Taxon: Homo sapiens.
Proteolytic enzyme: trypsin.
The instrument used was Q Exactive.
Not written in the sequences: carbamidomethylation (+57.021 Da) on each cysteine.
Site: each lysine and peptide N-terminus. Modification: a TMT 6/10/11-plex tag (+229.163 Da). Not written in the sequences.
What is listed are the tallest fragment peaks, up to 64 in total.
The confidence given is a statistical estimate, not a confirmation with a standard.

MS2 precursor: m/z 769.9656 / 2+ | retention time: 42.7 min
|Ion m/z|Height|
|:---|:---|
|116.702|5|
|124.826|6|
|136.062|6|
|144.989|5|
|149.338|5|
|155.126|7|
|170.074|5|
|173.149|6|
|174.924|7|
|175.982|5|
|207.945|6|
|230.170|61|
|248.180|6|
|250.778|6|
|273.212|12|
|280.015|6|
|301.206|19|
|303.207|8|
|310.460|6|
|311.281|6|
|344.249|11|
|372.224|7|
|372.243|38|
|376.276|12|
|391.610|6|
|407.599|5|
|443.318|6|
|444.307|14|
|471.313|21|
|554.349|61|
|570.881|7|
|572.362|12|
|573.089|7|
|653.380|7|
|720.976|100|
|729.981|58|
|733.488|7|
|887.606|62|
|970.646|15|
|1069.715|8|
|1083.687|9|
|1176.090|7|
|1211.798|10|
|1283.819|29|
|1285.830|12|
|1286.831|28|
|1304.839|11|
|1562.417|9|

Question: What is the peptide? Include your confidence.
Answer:
#1 AAVT[+79.9663]PGKK (prob. 99%)

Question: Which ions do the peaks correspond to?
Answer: 230.170 (intact tag); 273.212 (a1); 301.206 (b1); 344.249 (a2); 372.243 (b2); 376.276 (y1); 443.318 (a3); 444.307 (y4^2); 471.313 (b3); 554.349 (b4-H3PO4); 570.881 (y7-H3PO4^2); 720.976 (precursor-H3PO4^2); 887.606 (y4); 970.646 (y5-H3PO4); 1069.715 (y6-H3PO4)

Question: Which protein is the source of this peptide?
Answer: Nucleolin (NCL, P19338), residues 81 to 88.

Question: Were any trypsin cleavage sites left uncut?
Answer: 1: after K7.